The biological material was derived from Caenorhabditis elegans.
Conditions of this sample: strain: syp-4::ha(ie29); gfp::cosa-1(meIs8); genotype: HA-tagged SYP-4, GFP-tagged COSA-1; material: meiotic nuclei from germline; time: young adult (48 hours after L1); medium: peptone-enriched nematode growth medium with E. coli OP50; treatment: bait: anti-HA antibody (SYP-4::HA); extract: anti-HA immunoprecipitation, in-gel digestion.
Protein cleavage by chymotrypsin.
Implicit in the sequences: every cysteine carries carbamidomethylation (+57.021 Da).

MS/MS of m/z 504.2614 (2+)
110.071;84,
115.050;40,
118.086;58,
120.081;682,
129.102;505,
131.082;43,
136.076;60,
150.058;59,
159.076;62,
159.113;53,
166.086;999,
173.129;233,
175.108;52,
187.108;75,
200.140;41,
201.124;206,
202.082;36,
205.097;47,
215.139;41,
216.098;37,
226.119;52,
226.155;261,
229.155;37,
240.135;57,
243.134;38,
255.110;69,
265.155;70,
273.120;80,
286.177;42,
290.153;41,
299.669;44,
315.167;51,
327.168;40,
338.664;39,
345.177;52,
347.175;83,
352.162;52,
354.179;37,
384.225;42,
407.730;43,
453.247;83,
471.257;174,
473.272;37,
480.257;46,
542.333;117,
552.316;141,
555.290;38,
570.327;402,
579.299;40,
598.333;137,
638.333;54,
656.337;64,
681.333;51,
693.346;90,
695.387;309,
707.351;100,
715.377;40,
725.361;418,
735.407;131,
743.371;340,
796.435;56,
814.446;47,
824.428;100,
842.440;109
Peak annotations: y1+ +F = 166.086 | y2+ +V = 265.155 | y7+ = 735.407 | b2+ +GG = 115.050 | b4+ +GT = 273.120 | b7+ +PKG = 555.290 | b8+ +T = 656.337 | b9+ +S = 743.371 | b10+ +V = 842.440 | b4-H2O+ = 255.110 | b5-H2O+ = 352.162 | b6-H2O+ = 480.257 | b8-H2O+ = 638.333 | b9-H2O+ = 725.361 | b10-H2O+ = 824.428 | a9+ = 715.377 | a10+ = 814.446 | GT-CO internal = 131.082 | GT internal = 159.076 | SV-CO internal = 159.113 | SV internal = 187.108 | GGT internal = 216.098 | PK internal = 226.155 | GTSV internal = 345.177 | GTPK internal = 384.225 | PKGTS internal = 471.257 | PKGTSV internal = 570.327 | immonium F = 120.081
Possible peptides: {"GGGTPKGTSVF": "99%"}
PTMs: none | Monoisotopic mass: 1006.5084 Da | Backbone bonds with an ion: 6 of 10 | From protein: Nuclear Pore complex Protein (npp-9, Q86G90) | Observed mass: 1006.508 Da